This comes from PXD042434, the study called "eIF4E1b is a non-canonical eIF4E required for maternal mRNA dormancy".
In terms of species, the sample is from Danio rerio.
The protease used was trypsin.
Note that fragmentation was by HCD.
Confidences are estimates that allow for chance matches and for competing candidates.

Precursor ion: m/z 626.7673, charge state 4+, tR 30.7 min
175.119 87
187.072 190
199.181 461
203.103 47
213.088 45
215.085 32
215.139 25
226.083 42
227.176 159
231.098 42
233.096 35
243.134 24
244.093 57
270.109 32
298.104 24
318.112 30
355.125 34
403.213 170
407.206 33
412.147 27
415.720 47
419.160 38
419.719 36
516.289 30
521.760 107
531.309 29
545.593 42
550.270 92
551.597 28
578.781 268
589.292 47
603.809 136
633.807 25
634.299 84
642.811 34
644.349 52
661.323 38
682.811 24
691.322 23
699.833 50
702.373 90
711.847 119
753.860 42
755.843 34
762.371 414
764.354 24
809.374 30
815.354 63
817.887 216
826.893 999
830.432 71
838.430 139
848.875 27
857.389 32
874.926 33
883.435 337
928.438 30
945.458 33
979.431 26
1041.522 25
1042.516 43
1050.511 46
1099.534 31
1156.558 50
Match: GEMTEGGEGEENQGGPDQGNKPMR
Reliability: 99%
Next best: none found
Modifications: none; Precursor mass error: +2.4 ppm; Backbone bonds with an ion: 16 of 23; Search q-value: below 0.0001; Protein match: Y-box-binding protein 1 (ybx1, B5DE31); Species: Danio rerio; Neutral mass: 2503.040 Da; Order taken from the database: G1-E2, E5-E8, G9-E10, G19-N20, P22-M23
Marked peaks:
175.12: y1
187.07: b2
226.08: int. EGG-18
244.09: int. EGG
270.11: int. GPD
318.11: b3
403.21: y3
407.21: y7-17^2
415.72: y7^2
419.16: b4
521.76: y9^2
531.31: y4
550.27: y10^2
578.78: y11^2
633.81: y12-18^2
634.30: y12-17^2
642.81: y12^2
691.32: y13-17^2
699.83: y13^2
702.37: y6
755.84: y14-17^2
764.35: y14^2
830.43: y7
848.88: y16-17^2
857.39: y16^2
928.44: y8-17
945.46: y8
1042.52: y9
1099.53: y10
1156.56: y11
Probably mixed in: LLETTDRPDGHQNNLR, charge 3, m/z 626.99; its peaks: b2 227.18, y4 516.29, y5 644.35, y7 838.43, b9 1041.52, y9 1050.51